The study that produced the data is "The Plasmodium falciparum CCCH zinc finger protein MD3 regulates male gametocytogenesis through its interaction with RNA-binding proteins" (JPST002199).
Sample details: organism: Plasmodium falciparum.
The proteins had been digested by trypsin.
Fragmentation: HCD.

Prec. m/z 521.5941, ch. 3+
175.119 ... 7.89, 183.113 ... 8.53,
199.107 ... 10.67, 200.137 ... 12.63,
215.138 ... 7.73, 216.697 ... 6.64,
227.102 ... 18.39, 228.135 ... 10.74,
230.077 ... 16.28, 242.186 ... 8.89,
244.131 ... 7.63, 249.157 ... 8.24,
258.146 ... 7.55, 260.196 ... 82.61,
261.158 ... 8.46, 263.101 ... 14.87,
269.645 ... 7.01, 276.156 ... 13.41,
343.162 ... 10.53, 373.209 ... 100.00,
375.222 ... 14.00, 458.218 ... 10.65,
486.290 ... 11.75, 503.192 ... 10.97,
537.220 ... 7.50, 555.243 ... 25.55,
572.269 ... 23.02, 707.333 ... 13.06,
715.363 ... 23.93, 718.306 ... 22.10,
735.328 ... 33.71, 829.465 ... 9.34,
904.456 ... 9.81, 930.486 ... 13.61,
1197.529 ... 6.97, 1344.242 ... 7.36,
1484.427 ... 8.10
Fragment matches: 276.156: y2, 373.209: y3, 486.290: y4, 715.363: y6, 200.137: b2, 458.218: b4, 572.269: b5, 735.328: b6, 258.146: y2-H2O, 183.113: b2-NH3, 555.243: b5-NH3, 718.306: b6-NH3, 707.333: a6, 199.107: internal PE-CO, 227.102: internal PE, 228.135: internal LN, 230.077: internal ND, 343.162: internal LND
Putative peptide: KAEENYLNDIPEK
Confidence: 99%
Lower-ranked matches: -
Modifications: none
Mass error: -1.2 ppm
Cleavages seen: 8 of 12
Order not fixed by the main ion series: K1-A2, N8-D9, E12-K13